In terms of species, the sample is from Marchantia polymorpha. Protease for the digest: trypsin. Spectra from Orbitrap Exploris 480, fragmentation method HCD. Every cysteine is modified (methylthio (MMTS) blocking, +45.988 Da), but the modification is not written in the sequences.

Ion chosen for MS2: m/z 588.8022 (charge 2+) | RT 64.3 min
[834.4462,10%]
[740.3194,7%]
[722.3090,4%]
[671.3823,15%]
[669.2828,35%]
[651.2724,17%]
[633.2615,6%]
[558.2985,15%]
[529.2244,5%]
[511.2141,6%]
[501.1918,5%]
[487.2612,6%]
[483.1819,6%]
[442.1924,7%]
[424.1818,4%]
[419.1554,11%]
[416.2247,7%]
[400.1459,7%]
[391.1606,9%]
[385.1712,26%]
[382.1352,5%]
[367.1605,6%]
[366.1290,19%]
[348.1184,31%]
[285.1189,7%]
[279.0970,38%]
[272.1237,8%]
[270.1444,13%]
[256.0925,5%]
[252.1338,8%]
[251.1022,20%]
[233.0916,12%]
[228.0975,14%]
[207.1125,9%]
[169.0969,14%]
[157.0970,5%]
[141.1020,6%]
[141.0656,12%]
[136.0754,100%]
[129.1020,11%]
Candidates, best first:
1) GVDAYLAAPGSR - very high
Modified residues: none
Molecular formula: C51H81N15O17
Matched intensity: 32%
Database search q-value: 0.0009
Observed mass: 1175.590 Da
Ion assignments: 129.1020 = a(2), 136.0754 = immonium Y, 157.0970 = b(2), 272.1237 = b(3), 416.2247 = y(4), 487.2612 = y(5), 558.2985 = y(6), 671.3823 = y(7), 834.4462 = y(8)